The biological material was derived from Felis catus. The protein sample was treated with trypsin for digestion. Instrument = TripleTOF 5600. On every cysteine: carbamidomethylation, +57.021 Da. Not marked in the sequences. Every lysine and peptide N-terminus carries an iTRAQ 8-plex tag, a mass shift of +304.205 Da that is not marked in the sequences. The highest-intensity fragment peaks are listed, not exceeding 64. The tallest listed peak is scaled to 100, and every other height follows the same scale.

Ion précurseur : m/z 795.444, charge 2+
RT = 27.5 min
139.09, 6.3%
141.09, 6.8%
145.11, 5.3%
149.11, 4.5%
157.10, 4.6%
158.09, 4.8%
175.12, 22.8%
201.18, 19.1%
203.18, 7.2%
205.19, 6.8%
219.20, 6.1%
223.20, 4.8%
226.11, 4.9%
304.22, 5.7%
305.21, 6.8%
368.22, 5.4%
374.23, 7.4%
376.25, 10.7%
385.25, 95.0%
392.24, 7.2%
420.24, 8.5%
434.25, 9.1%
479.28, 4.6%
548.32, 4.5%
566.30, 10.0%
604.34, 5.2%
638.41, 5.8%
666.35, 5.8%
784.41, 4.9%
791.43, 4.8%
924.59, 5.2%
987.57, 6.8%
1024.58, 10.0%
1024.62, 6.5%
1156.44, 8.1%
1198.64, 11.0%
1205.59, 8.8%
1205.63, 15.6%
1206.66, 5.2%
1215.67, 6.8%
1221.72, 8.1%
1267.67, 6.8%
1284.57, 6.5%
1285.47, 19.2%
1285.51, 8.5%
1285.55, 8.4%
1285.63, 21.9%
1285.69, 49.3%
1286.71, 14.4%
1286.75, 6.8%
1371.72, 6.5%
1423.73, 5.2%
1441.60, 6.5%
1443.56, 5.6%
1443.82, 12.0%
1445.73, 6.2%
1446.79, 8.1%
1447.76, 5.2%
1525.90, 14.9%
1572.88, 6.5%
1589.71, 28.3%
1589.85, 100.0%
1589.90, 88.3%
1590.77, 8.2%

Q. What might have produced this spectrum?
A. SSSPQSLVDPIR
Assignment confidence: high, 99%

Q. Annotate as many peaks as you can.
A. y3 = 385.25, y1 = 175.12, b9 = 1205.63, y11 = 1198.64, y9 = 1024.58, b1 = 392.24, cleaved tag = 305.21, y1-NH3 = 158.09, b5 = 791.43, b2 = 479.28

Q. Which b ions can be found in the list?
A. b1, b2, b5 and b9.

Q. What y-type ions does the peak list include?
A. y1, y3, y9 and y11.

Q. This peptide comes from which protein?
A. VWFA domain-containing protein (ITGAD, A0ABI7YLI2), residues 209 to 220.

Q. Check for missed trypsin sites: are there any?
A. There are none.